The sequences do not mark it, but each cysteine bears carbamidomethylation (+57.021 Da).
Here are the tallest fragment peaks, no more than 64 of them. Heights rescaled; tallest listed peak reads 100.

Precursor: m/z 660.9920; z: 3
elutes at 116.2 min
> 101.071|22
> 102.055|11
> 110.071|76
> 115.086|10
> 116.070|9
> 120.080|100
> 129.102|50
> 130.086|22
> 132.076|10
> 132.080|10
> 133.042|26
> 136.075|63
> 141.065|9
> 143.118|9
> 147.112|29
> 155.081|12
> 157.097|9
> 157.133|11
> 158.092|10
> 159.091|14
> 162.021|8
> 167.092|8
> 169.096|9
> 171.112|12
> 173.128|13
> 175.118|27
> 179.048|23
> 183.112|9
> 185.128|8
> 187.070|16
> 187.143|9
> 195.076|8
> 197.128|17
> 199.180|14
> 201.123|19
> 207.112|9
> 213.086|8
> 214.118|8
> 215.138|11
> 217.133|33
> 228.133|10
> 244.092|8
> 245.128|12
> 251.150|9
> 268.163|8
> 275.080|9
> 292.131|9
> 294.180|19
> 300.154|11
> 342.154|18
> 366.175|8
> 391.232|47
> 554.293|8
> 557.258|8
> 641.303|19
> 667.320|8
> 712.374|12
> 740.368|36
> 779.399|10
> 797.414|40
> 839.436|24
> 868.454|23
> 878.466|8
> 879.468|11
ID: FGHLDAVVNCAGVSYPFK
Est. probability: 0.99
PTMs: only the fixed ones; Mass error: -1.1 ppm; Explained intensity: 67%; Cleavages seen: 10 of 17; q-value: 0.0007; Species: Brugia malayi; Residues the ladder does not order: F1-H3, L4-A6, N9-C10, G12-S14
Fragment matches: 110.071 H immonium | 120.080 F immonium | 129.102 y1-18 | 130.086 y1-17 | 133.042 C(cam) immonium | 136.075 Y immonium | 143.118 int AV-28 | 147.112 y1 | 157.097 int GV | 171.112 int AV | 187.070 int DA | 214.118 int VN | 217.133 int PF-28 | 228.133 int AGV | 245.128 int PF | 251.150 int HL | 275.080 int NC | 294.180 y2 | 300.154 int LDA | 342.154 b3 | 366.175 int HLD | 391.232 y3 | 554.293 y4 | 557.258 b10^2 | 641.303 b6 | 712.374 a7 | 740.368 b7 | 779.399 y7-18 | 797.414 y7 | 839.436 b8 | 868.454 y8

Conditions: organism=Brugia malayi. Cleaved with trypsin. Instrument and fragmentation method: Q Exactive, HCD.